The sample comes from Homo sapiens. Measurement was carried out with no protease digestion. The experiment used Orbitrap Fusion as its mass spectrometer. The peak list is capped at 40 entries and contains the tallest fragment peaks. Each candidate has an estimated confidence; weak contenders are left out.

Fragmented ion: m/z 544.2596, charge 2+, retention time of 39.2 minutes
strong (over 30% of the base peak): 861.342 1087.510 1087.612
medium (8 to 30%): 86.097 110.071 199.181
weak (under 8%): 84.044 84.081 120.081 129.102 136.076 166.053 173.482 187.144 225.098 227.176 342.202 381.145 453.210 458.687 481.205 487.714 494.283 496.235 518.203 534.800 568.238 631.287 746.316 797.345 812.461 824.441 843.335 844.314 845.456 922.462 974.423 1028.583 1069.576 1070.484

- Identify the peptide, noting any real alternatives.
  LIDDLHSQM(ox)
Estimated confidence: 0.99
Alternatives: n/a

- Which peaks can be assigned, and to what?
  {"1087.510": "precursor+", "861.342": "y7+", "86.097": "L/I immonium", "199.181": "a2+", "110.071": "H immonium", "227.176": "b2+", "974.423": "y8+", "631.287": "y5+", "797.345": "y7-CH4SO+", "481.205": "int. DDLH", "166.053": "y1+", "518.203": "y4+", "453.210": "int. DLHS", "922.462": "b8+", "844.314": "y7-NH3+", "84.044": "Q-NH3 immonium", "746.316": "y6+", "843.335": "y7-H2O+", "342.202": "b3+", "487.714": "y8++", "381.145": "y3+"}

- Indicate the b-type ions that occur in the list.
  b2, b3 and b8.

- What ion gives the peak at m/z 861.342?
  For m/z 861.342, the assignment is y7+: the last 7 residues (DDLHSQM), charge 1+.

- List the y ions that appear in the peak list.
  y1, y3, y4, y5, y6, y7 and y8.